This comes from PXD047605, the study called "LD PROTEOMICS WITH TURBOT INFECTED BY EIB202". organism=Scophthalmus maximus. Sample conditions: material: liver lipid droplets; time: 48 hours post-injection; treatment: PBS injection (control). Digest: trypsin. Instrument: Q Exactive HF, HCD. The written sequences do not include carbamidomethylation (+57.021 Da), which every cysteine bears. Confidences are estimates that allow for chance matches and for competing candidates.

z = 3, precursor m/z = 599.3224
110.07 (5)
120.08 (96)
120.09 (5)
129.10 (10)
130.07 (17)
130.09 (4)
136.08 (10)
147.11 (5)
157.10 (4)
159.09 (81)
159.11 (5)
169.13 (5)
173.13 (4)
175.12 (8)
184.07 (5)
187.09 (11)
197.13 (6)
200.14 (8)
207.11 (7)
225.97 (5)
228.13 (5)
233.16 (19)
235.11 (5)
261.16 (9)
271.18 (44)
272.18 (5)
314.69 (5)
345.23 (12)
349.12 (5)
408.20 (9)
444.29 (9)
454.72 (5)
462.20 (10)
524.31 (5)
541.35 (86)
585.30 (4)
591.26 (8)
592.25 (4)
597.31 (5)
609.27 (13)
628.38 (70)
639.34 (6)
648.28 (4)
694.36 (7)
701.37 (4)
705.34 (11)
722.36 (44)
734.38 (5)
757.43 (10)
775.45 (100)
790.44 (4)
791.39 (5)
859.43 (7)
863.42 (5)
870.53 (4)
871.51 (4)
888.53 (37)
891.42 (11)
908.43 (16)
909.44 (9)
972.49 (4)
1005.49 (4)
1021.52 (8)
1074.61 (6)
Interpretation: FIM(ox)SNLWLFSPVLGR, probability 99%
Modifications: oxidation on M3
Chemical formula: C86H130N20O20S
Calculated monoisotopic mass: 1794.9491 Da
Intensity explained: 80%
Backbone bonds with an ion: 11 of 14
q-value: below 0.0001
Neutral mass: 1794.945 Da
Order not fixed by the main ion series: F1-I2, S4-N5, L13-G14
Ion assignments: 775.45 = y(7)+ | 120.08 = Imm-F | 541.35 = y(5)+ | 159.09 = Imm-W | 628.38 = y(6)+ | 271.18 = y(5)++ | 722.36 = b(6)+ | 888.53 = y(8)+ | 233.16 = a(2)+ | 908.43 = b(7)+ | 609.27 = b(5)+ | 345.23 = y(3)+ | 891.42 = b(7)-NH3+ | 757.43 = y(7)-H2O+ | 462.20 = int. IM(ox)SN | 444.29 = y(4)+ | 408.20 = b(3)+ | 261.16 = b(2)+ | 1021.52 = b(8)+ | 200.14 = int. NL-CO | 591.26 = b(5)-H2O+ | 175.12 = y(1)+ | 694.36 = a(6)+ | 207.11 = int. FS-CO | 197.13 = int. PV | 1074.61 = y(9)+ | 314.69 = y(6)++ | 169.13 = int. PV-CO | 349.12 = int. M(ox)SN | 228.13 = int. NL | 235.11 = int. FS | 871.51 = y(8)-NH3+ | 592.25 = b(5)-NH3+